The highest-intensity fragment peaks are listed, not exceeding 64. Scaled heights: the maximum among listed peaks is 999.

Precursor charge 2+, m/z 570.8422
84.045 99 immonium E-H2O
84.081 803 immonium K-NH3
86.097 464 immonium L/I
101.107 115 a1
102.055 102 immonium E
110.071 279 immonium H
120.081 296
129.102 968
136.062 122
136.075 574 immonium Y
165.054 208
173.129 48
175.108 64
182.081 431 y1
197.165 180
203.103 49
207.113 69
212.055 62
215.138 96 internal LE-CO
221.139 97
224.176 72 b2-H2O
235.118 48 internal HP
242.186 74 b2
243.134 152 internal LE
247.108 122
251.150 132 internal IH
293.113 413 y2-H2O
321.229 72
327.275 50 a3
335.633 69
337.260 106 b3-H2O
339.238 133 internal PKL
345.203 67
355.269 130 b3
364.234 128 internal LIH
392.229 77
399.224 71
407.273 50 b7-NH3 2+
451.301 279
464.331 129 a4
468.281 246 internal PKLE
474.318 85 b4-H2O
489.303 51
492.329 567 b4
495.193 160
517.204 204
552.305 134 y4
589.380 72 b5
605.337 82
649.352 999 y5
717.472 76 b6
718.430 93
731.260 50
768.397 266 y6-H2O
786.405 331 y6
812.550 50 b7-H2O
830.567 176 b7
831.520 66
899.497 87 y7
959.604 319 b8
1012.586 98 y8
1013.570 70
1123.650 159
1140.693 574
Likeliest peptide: KLIHPKLEY (near certain)
PTMs: none
Monoisotopic mass: 1139.6703 Da
Backbone bonds with an ion: 8 of 8
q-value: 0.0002
Protein match: BBSome complex member BBS7 (BBS7, Q8IWZ6)
Location: 607-615
Stretches of unproven order: none

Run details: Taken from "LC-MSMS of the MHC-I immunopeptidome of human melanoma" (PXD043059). Sample species: Homo sapiens. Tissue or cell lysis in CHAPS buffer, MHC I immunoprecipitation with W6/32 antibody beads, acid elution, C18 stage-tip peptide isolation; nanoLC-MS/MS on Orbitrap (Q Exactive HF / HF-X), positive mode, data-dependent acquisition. Conditions of this sample: extract: MHC class I immunoprecipitated peptides. A protease was not used on the sample before the peptides were measured.